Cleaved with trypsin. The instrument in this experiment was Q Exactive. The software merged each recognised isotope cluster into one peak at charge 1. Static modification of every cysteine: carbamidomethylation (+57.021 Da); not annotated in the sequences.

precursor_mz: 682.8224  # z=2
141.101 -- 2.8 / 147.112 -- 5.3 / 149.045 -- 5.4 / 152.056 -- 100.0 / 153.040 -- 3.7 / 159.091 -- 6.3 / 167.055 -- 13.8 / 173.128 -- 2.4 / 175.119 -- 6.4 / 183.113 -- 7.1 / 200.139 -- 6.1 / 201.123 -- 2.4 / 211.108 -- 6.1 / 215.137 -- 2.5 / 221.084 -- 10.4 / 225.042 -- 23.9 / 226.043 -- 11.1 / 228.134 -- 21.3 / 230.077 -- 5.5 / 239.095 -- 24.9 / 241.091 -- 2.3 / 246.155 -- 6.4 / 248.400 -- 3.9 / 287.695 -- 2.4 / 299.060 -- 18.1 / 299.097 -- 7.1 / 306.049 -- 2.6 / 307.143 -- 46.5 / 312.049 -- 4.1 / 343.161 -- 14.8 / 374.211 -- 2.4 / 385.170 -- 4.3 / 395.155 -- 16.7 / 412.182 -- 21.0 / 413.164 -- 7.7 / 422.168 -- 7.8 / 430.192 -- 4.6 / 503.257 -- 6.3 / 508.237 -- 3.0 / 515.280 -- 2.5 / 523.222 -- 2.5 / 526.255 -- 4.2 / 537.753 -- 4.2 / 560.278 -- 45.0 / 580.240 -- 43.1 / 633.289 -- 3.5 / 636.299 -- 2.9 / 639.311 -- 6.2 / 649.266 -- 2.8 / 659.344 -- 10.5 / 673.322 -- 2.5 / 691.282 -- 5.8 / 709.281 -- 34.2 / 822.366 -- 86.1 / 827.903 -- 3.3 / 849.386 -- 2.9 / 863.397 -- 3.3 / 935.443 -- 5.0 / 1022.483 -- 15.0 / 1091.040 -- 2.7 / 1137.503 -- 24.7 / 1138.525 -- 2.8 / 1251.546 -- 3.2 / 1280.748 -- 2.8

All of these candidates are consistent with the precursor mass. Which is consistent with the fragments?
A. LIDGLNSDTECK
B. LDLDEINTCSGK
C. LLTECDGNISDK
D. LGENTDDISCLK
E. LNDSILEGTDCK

Option E, LNDSILEGTDCK. The matched b and y ions number 3 for A, 2 for B, 2 for C, 2 for D and 14 for E.

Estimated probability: 0.99
Peak identities:
| m/z | ion |
|---|---|
| 822.366 | y(7) |
| 307.143 | y(2) |
| 580.240 | y(5) |
| 709.281 | y(6) |
| 1137.503 | y(10) |
| 228.134 | b(2) |
| 412.182 | b(4)-18 |
| 1022.483 | y(9) |
| 343.161 | b(3) |
| 422.168 | y(3) |
| 413.164 | b(4)-17 |
| 183.113 | int. SI-18 |
| 211.108 | b(2)-17 |
| 200.139 | a(2) |
| 230.077 | int. ND |
| 147.112 | y(1) |
| 935.443 | y(8) |
| 430.192 | b(4) |
| 526.255 | b(5)-17 |
| 1251.546 | y(11) |
| 523.222 | y(4) |
| 201.123 | int. SI |
| 173.128 | int. SI-28 |